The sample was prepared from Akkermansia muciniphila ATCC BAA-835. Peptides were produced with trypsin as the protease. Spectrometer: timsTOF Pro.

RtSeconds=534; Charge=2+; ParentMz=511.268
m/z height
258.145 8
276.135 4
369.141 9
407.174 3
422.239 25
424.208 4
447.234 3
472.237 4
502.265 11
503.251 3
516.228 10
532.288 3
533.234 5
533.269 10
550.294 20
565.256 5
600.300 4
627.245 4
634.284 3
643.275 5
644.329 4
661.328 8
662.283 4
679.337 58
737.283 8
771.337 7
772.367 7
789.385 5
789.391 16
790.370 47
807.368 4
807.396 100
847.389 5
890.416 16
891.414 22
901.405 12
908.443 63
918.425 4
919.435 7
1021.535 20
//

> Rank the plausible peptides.
LTQEQFQK
Confidence: almost certain, 99%

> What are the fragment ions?
mz,ion
422.239,y3
550.294,y4
679.337,y5
807.396,y6
908.443,y7
472.237,b4
600.300,b5
258.145,y2-NH3
532.288,y4-H2O
533.269,y4-NH3
661.328,y5-H2O
789.391,y6-H2O
790.370,y6-NH3
891.414,y7-NH3
502.265,prec-H2O++
276.135,internal QF
533.234,internal QEQF

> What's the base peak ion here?
The peak at m/z 807.396 is the ion y6, which here means the last 6 residues (QEQFQK), charge 1+.

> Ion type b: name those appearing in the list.
b4 and b5.

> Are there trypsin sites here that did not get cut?
Missed sites: 0.

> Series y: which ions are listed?
y3, y4, y5, y6 and y7.